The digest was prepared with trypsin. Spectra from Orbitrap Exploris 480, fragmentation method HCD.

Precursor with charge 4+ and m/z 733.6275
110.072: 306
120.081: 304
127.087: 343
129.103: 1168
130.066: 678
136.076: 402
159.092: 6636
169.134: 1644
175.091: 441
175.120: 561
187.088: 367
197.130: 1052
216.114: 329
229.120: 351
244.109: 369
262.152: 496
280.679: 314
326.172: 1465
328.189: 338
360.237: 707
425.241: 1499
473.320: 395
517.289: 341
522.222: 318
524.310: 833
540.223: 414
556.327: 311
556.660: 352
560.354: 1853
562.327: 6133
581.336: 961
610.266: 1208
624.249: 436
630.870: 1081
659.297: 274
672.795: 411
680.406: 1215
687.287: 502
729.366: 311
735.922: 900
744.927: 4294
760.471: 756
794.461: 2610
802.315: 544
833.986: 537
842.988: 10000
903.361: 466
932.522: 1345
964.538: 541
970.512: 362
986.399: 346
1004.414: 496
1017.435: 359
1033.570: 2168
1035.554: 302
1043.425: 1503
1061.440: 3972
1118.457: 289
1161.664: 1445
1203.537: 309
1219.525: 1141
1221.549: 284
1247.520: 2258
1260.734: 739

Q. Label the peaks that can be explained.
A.
842.99,y16 2+
159.09,immonium W
562.33,y16 3+
744.93,y14 2+
1061.44,b10
794.46,y15 2+
1247.52,b11
1033.57,y10
560.35,y5
169.13,int(PV-CO)
1043.43,b10-H2O
425.24,int(PVEV)
326.17,int(PVE)
1161.66,y11
932.52,y9
680.41,y13 2+
1219.53,a11
630.87,y12 2+
197.13,int(PV)
581.34,y11 2+
735.92,y14-H2O 2+
524.31,int(PVEVV)
760.47,y7
1260.73,y12
360.24,y3
175.12,y1
802.32,b7
964.54,y18 2+
833.99,y16-H2O 2+
1004.41,b9
175.09,a2
540.22,b5
672.80,b12 2+
473.32,y4
244.11,int(GW)
229.12,int(VE)
986.40,b9-H2O
517.29,y10 2+
328.19,int(VEV)
216.11,int(GW-CO)
280.68,y5 2+
729.37,precursor-NH3 4+
110.07,immonium H
120.08,immonium F

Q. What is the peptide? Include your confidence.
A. AMEAHFDTTGWPVEVVKTGDSISIGKR - 0.99

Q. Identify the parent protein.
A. Rubredoxin-oxygen oxidoreductase (roO, Q726B7, Nitratidesulfovibrio vulgaris), residues 109 to 135.

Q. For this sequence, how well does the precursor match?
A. We calculate m/z 733.6222, so the error is +7.2 ppm.